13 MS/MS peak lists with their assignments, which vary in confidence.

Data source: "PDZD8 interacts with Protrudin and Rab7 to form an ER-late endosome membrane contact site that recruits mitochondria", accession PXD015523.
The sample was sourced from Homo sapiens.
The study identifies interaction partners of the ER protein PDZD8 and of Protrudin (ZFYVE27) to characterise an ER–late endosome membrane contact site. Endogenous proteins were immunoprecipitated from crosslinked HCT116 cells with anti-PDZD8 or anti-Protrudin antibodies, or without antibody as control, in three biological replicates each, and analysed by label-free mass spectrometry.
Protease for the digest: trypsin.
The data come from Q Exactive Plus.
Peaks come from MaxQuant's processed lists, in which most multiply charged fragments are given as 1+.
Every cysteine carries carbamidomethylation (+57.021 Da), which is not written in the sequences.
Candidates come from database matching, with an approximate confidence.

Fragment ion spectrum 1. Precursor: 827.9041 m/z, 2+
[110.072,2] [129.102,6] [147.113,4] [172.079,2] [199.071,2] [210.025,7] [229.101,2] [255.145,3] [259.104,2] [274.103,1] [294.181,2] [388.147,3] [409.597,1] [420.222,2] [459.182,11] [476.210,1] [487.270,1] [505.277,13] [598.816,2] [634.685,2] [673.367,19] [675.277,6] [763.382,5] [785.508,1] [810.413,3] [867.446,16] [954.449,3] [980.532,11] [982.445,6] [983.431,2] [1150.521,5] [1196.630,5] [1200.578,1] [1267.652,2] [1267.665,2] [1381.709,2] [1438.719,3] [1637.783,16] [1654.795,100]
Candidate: M(+15.99)SSGN(-17.03)AKIGHPAPNFK
Confidence in the match: very weak, 30%
Observed mass: 1653.794 Da
Interpreted peaks: 1654.80: p+, 673.37: y6+, 867.45: y8+, 505.28: y4+, 980.53: y9+, 982.45: b10+, 675.28: b7+, 129.10: y1-H2O+, 1150.52: b12+, 147.11: y1+, 954.45: a10+, 294.18: y2+, 110.07: imm H, 487.27: y4-H2O+

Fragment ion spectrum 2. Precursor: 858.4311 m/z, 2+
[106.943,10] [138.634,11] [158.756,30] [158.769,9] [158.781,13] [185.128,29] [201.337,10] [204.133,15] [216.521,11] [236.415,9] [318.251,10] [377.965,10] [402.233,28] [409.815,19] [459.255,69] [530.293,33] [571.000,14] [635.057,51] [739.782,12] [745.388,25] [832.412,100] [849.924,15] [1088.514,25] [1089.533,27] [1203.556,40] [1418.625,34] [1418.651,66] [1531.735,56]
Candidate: LALSQN(+0.98)QQSSGAAGPTGK
Confidence in the match: weak, 55%
Other contenders: LALSQNQ(+0.98)QSSGAAGPTGK (very weak, 25%); LALSQNQQ(+0.98)SSGAAGPTGK (very weak, 15%)
Organism: Homo sapiens
Observed mass: 1714.848 Da
Interpreted peaks for the first candidate: 832.41: y10+, 459.26: y5+, 1418.65: y15+, 1531.74: y16+, 1203.56: y13+, 530.29: y6+, 185.13: b2+, 402.23: y4+, 745.39: y9+, 1088.51: y12+, 849.92: p-NH3++, 204.13: y2+

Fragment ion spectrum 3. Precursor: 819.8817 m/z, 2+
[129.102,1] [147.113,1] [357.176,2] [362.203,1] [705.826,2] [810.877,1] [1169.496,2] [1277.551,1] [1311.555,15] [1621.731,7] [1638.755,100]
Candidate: VEQLGAEGNVEESQK, carrying a sodium ion in place of a proton (+21.982 Da) at an undetermined site
Confidence in the match: weak, 40%
Observed mass: 1637.749 Da
Interpreted peaks: 1638.76: p+, 1169.50: y11+, 357.18: b3+, 705.83: y13++, 810.88: p-H2O++, 362.20: y3+, 147.11: y1+, 1277.55: b12+, 129.10: y1-H2O+

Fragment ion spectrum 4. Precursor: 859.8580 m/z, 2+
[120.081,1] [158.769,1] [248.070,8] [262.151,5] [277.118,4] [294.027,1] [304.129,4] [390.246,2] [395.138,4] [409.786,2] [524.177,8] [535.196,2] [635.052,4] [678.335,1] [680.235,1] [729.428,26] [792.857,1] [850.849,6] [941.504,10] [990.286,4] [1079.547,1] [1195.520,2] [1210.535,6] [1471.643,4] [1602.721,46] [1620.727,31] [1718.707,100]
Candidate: SCFESS(+79.97)PDPELKSR
Confidence in the match: moderate, 75%
Other contenders: SCFES(+79.97)SPDPELKSR (very weak, 25%)
Organism: Homo sapiens
Observed mass: 1717.701 Da
Interpreted peaks for the first candidate: 1718.71: p+, 729.43: y6+, 941.50: y8+, 248.07: b2+, 524.18: b4+, 850.85: p-H2O++, 262.15: y2+, 990.29: b8+, 395.14: b3+, 1471.64: y12+, 390.25: y3+, 120.08: imm F, 680.24: b6-H3PO4+

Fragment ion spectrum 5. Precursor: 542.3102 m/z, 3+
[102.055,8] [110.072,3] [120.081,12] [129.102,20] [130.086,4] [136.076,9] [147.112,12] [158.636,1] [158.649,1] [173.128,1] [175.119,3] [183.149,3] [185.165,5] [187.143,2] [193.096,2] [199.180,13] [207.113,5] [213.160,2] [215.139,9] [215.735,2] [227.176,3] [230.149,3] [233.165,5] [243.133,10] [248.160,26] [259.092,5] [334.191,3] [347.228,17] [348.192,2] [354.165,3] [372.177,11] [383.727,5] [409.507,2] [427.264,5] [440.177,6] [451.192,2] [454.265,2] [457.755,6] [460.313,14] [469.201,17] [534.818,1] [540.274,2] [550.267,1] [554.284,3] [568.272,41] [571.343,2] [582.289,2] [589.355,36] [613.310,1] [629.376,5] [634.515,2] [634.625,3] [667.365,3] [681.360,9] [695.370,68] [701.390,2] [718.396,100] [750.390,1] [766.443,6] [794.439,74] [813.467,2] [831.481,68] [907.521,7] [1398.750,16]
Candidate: LIKGD(-18.01)GEVLEEIVTK
Confidence in the match: weak, 60%
Other contenders: LIKGDGE(-18.01)VLEEIVTK (very weak, 25%)
Organism: Homo sapiens
Observed mass: 1623.909 Da
Interpreted peaks for the first candidate: 718.40: y6+, 794.44: b8+, 695.37: b7+, 831.48: y7+, 589.36: y5+, 248.16: y2+, 129.10: y1-H2O+, 347.23: y3+, 1398.75: y13+, 460.31: y4+, 199.18: a2+, 147.11: y1+, 372.18: internal LEE, 243.13: internal LE, 215.14: internal LE-CO, 102.06: imm E, 907.52: b9+, 766.44: a8+, 185.17: internal VL-CO, 259.09: internal EE, 130.09: y1-NH3+, 227.18: b2+, 354.17: internal LEE-H2O, 230.15: y2-H2O+, 213.16: internal VL, 813.47: y7-H2O+, 348.19: b7++, 571.34: y5-H2O+, 454.27: b9++

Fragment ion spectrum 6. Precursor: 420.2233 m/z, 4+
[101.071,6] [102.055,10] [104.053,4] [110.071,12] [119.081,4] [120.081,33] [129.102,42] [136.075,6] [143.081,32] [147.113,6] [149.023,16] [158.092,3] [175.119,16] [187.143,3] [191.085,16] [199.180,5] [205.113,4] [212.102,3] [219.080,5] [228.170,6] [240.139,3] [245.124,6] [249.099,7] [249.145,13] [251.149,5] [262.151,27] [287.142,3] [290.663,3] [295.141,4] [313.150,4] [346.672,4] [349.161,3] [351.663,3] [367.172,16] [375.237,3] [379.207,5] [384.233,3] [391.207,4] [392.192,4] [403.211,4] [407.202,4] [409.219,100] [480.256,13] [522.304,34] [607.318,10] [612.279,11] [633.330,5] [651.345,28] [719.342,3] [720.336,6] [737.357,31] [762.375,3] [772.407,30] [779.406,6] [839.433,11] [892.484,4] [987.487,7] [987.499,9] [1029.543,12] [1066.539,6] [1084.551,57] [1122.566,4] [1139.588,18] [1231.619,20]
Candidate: SMVKFPGGTPGRWEK via the M+1 peak
Confidence in the match: moderate, 75%
Observed mass: 1676.864 Da (M+1 peak)
Interpreted peaks: 1084.55: y10+, 129.10: y1-H2O+, 120.08: imm F, 772.41: y6+, 1231.62: y11+, 191.09: a2+, 102.06: imm E, 987.50: y9+, 147.11: y1+, 1066.54: y10-H2O+, 219.08: b2+, 104.05: imm M, 313.15: internal PGGT, 212.10: internal PGG, 375.24: internal VKF

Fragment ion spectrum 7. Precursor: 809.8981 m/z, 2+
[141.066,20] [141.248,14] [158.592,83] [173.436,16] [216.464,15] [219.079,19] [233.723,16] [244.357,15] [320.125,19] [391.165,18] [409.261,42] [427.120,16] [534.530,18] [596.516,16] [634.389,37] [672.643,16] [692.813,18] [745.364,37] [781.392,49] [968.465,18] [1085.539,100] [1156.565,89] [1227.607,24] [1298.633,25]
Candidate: no confident match
Observed mass: 1617.782 Da

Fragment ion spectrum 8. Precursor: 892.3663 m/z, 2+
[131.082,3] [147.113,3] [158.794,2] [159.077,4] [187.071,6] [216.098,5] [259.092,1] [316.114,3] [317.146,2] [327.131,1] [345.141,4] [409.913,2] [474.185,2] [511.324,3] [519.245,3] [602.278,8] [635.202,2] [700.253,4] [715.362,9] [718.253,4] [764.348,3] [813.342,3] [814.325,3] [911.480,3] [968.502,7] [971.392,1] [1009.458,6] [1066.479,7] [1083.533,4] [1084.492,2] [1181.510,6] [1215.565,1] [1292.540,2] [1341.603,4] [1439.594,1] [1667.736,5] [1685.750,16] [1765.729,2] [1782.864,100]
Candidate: SAGEEEDGPVLT(+79.97)DEQK
Confidence in the match: very strong, 98%
PTMs: phosphorylation on T12
Error: -0.9 ppm
Organism: Homo sapiens
Observed mass: 1782.718 Da
Residues whose order the peaks leave open: S1-A2, P9-V10, D13-Q15
Interpreted peaks: 715.36: y6-H3PO4+, 602.28: y5-H3PO4+, 1066.48: y9+, 968.50: y9-H3PO4+, 1181.51: y10+, 1009.46: y8+, 187.07: internal GE, 216.10: b3+, 718.25: b7+, 700.25: y5+, 159.08: b2+, 345.14: b4+, 1083.53: y10-H3PO4+, 1341.60: y12-H3PO4+, 911.48: y8-H3PO4+, 316.11: internal GEE, 813.34: y6+, 519.25: y4+, 147.11: y1+, 764.35: y14-H3PO4++, 131.08: a2+, 474.19: b5+, 317.15: a4+, 1084.49: b11+, 1292.54: y11-H2O+, 971.39: b10+, 259.09: internal EE, 1439.59: y12+, 327.13: b4-H2O+

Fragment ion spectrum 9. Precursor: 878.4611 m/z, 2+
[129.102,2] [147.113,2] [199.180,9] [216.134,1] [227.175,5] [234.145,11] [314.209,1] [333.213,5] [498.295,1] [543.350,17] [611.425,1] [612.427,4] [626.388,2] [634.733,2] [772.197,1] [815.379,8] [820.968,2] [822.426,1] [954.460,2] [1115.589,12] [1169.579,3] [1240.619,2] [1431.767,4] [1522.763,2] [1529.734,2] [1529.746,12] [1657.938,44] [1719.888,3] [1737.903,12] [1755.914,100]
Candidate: IISTTASKTET(+79.97)PIVSK
Confidence in the match: strong, 90%
Other contenders: IISTTASKT(+79.97)ETPIVSK (very weak, 5%)
PTMs: phosphorylation on T11
Error: +0.5 ppm
Organism: Homo sapiens
Observed mass: 1754.908 Da
Residues whose order the peaks leave open: S7-K8, T9-T11, P12-I13
Interpreted peaks for the first candidate: 1755.91: p+, 543.35: y5+, 1529.75: y14+, 1115.59: b11-H3PO4+, 234.15: y2+, 199.18: a2+, 333.21: y3+, 227.18: b2+, 1431.77: y14-H3PO4+, 1169.58: y10+, 954.46: y8+, 147.11: y1+, 1240.62: y11+, 626.39: y6-H3PO4+, 1522.76: b14+, 129.10: y1-H2O+, 216.13: y2-H2O+, 498.30: b5-H2O+, 314.21: b3+

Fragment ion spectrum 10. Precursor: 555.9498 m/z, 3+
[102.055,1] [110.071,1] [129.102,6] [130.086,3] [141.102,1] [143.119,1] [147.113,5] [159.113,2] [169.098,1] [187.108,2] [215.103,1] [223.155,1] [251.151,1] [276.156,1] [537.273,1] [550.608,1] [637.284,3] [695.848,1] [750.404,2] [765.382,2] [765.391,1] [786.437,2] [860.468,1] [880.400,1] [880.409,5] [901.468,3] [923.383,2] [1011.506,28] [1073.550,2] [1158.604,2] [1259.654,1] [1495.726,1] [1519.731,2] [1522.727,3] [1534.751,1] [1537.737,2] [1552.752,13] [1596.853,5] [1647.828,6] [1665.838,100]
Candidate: LGGK(+14.02)LSSEDKETMEK
Confidence in the match: moderate, 70%
Other contenders: LGGKLSSE(+14.02)DKETMEK (very weak, 10%)
Organism: Homo sapiens
Observed mass: 1664.828 Da
Interpreted peaks for the first candidate: 1665.84: p+, 1552.75: y14+, 129.10: y1-H2O+, 147.11: y1+, 880.41: y7+, 130.09: y1-NH3+, 901.47: b9+, 637.28: y5+, 1519.73: b14+, 786.44: b8+, 765.38: y6+, 1158.60: b11+, 1534.75: y14-H2O+, 1259.65: b12+, 695.85: b13++, 1495.73: y13+, 276.16: y2+, 143.12: a2+, 102.06: imm E

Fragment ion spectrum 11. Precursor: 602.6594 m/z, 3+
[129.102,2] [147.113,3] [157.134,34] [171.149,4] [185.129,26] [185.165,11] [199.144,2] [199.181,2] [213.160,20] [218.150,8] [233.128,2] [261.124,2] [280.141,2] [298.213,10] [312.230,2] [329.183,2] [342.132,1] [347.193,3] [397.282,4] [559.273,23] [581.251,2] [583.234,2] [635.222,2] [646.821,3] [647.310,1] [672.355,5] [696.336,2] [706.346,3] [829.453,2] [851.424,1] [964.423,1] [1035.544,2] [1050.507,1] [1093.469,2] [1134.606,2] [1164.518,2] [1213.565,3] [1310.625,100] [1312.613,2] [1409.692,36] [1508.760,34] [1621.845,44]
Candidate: ALIVVPYAEGVIPDEAK with a sodium ion in place of a proton (+21.982 Da) (unlocalised)
Confidence in the match: strong, 90%
Organism: Homo sapiens
Observed mass: 1804.956 Da
Interpreted peaks: 1310.63: y12+, 1621.85: y15+, 1409.69: y13+, 1508.76: y14+, 157.13: a2+, 185.13: b2+, 559.27: y5+, 213.16: internal IV, 185.17: internal IV-CO, 298.21: b3+, 218.15: y2+, 672.36: y6+, 171.15: internal VV-CO, 397.28: b4+, 1213.57: y11+, 147.11: y1+, 347.19: y3+, 1035.54: b10+, 129.10: y1-H2O+, 199.14: internal VV, 280.14: y5++, 329.18: y3-H2O+, 261.12: internal PY, 312.23: internal IVV, 233.13: internal PY-CO, 1050.51: y10+, 342.13: internal PDE

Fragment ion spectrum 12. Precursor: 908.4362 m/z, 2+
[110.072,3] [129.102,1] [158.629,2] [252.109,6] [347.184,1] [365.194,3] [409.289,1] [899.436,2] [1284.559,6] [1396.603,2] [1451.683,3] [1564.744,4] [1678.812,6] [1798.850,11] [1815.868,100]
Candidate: HNLMTVEQNN(+0.98)GSSQKK
Confidence in the match: weak, 40%
Other contenders: HNLMTVEQN(+0.98)NGSSQKK (very weak, 10%); HNLMTVEQ(+0.98)NNGSSQKK (very weak, 5%)
Observed mass: 1814.858 Da
Interpreted peaks for the first candidate: 1815.87: p+, 252.11: b2+, 1678.81: y15+, 110.07: imm H, 365.19: b3+, 1451.68: y13+, 899.44: p-H2O++, 347.18: b3-H2O+, 129.10: y1-H2O+

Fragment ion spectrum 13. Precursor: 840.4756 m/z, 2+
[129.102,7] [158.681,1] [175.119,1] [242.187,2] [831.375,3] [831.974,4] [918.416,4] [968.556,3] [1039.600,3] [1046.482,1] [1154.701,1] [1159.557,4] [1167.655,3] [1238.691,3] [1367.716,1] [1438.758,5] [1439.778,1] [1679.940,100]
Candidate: KIAEAQAKLAE(-18.01)EQLR
Confidence in the match: weak, 40%
Other contenders: KIAEAQAKLAEE(-18.01)QLR (weak, 40%)
Organism: Homo sapiens
Observed mass: 1678.937 Da
Interpreted peaks for the first candidate: 1679.94: p+, 1438.76: y13+, 831.97: p-NH3++, 1238.69: y11+, 968.56: y8+, 1167.66: y10+, 1039.60: y9+, 242.19: b2+, 1367.72: y12+, 175.12: y1+